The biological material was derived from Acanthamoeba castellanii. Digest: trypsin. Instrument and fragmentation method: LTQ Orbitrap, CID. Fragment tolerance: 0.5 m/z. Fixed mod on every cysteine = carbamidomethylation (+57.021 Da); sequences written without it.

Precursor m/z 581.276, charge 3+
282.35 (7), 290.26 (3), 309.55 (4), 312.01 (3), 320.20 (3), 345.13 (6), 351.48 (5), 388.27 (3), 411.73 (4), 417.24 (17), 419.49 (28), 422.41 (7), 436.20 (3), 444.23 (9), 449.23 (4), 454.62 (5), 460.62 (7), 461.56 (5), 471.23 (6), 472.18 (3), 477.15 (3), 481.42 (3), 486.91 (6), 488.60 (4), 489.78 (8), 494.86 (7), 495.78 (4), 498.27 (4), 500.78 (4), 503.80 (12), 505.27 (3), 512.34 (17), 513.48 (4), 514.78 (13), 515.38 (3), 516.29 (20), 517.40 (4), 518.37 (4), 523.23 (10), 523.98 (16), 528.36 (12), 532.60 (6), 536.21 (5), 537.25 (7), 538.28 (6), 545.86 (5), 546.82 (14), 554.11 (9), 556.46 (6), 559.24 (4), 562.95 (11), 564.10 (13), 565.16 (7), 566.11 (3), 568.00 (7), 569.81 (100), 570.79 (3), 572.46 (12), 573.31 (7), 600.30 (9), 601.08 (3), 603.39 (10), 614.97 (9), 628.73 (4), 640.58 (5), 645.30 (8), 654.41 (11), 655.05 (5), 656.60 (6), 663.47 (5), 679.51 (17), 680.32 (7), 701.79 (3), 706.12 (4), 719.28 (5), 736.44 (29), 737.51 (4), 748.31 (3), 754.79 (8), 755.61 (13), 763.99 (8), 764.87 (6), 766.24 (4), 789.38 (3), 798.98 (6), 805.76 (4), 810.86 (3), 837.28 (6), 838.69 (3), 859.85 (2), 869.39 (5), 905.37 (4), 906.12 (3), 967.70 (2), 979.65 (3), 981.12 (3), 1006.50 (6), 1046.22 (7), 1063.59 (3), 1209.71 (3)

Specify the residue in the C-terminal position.
That is arginine (R).

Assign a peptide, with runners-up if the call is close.
NTESSVTWTGYVQNR - 0.99

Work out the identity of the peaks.
736.44 [y6]; 419.49 [y7++]; 516.29 [y4]; 679.51 [y5]; 417.24 [y3]; 512.34 [y8++]; 654.41 [b12-H2O++]; 562.95 [y9++]; 603.39 [y10-H2O++]; 523.23 [b10-H2O++]; 600.30 [b6-H2O]; 444.23 [b8-H2O++]; 763.99 [y13++]; 680.32 [y5 13C]; 345.13 [b3]; 1006.50 [b9]; 517.40 [y4 13C]; 737.51 [y6 13C]; 905.37 [b8]; 1063.59 [b10]

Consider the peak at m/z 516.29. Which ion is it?
At m/z 516.29: y4, corresponding to the last 4 residues (VQNR), charge 1+.

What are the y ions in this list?
y3, y4, y5, y6, y7, y8, y9 and y13.